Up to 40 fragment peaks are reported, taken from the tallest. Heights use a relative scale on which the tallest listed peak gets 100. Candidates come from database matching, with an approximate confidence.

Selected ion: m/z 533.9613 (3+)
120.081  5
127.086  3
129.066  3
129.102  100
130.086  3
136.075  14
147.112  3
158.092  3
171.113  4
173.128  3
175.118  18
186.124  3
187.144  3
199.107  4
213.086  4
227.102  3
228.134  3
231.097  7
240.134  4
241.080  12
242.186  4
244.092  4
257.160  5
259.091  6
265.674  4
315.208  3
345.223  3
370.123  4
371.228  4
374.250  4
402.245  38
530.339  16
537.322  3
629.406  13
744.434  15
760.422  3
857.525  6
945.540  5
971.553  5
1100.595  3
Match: LKEEENLDVKGAVR
ID confidence: high, 98%
Modifications: none; Molecular formula: C68H118N20O24; Calculated mass: 1598.8628 Da; Precursor mass error: -0.4 ppm; Share of listed intensity explained: 40%; Cleavages seen: 11 of 13; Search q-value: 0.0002; Observed mass: 1598.862 Da
Annotated peaks: {"y1-NH3+": 158.092, "y1+": 175.118, "int(GAV)": 228.134, "b2+": 242.186, "y2-NH3+": 257.160, "y5++": 265.674, "y6++": 315.208, "y3+": 345.223, "b3+": 371.228, "y4+": 402.245, "y5+": 530.339, "y6+": 629.406, "y7+": 744.434, "y8+": 857.525, "y9+": 971.553, "y10+": 1100.595}

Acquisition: Experimental condition: material: conidial surface peptides (trypsin shaving); medium: potato dextrose agar. Protease used: trypsin. The instrument used was Q Exactive HF.